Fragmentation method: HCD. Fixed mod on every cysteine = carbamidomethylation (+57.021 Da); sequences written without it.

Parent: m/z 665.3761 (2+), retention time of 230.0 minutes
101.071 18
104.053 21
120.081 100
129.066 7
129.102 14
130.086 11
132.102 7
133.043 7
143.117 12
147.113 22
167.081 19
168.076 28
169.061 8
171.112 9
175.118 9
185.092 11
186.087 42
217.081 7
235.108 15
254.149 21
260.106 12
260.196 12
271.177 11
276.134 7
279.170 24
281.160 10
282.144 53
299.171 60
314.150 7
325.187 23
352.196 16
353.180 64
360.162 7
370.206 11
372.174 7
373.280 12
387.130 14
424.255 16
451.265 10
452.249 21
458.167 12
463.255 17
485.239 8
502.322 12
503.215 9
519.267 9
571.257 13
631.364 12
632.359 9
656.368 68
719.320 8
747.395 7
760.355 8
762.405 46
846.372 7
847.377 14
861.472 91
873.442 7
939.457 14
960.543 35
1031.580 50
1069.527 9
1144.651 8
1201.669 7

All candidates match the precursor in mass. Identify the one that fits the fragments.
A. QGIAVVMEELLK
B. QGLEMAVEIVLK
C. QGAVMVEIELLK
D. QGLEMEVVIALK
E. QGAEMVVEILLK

Choice A (QGIAVVMEELLK). b and y ions with a match: 12 for A, 7 for B, 7 for C, 7 for D and 6 for E.

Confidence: 0.99
Assigned peaks: 861.472 [y7+], 656.368 [precursor-H2O++], 353.180 [b4-NH3+], 299.171 [b3+], 282.144 [b3-NH3+], 1031.580 [y9+], 762.405 [y6+], 186.087 [b2+], 960.543 [y8+], 168.076 [b2-H2O+], 147.113 [y1+], 452.249 [b5-NH3+], 104.053 [M immonium], 101.071 [a1+], 352.196 [b4-H2O+], 129.102 [y1-H2O+], 939.457 [b9-H2O+], 260.196 [y2+], 143.117 [internal GI-CO], 373.280 [y3+], 631.364 [y5+], 502.322 [y4+], 370.206 [b4+], 271.177 [a3+], 130.086 [y1-NH3+], 281.160 [b3-H2O+], 451.265 [b5-H2O+], 171.112 [internal GI], 503.215 [internal MEEL], 169.061 [b2-NH3+], 372.174 [internal EEL]